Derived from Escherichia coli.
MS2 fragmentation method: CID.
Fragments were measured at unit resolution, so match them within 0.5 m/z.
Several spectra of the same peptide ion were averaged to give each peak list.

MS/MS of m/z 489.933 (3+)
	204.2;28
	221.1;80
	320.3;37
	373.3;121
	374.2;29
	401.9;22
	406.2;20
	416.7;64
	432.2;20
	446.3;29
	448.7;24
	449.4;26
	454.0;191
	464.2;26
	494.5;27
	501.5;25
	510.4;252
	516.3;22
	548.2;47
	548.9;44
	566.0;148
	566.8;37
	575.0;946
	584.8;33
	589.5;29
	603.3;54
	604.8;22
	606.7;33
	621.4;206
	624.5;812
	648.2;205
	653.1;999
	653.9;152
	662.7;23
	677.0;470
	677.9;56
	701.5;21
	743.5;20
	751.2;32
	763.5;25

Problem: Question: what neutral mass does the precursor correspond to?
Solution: 1466.777 Da, i.e. (m/z − 1.00728) × 3.

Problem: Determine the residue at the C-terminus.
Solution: That is arginine (R).

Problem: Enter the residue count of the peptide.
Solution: 12 residues.

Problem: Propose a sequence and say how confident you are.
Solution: YGVELYELKPTR [secure, 99%]

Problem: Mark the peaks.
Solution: 373.3 is y3 | 743.5 is y6 | 454.0 is y7 2+ | 510.4 is y8 2+ | 575.0 is y9 2+ | 624.5 is y10 2+ | 653.1 is y11 2+ | 221.1 is b2 | 320.3 is b3 | 449.4 is b4 | 566.0 is y9-H2O 2+ | 374.2 is y3 iso1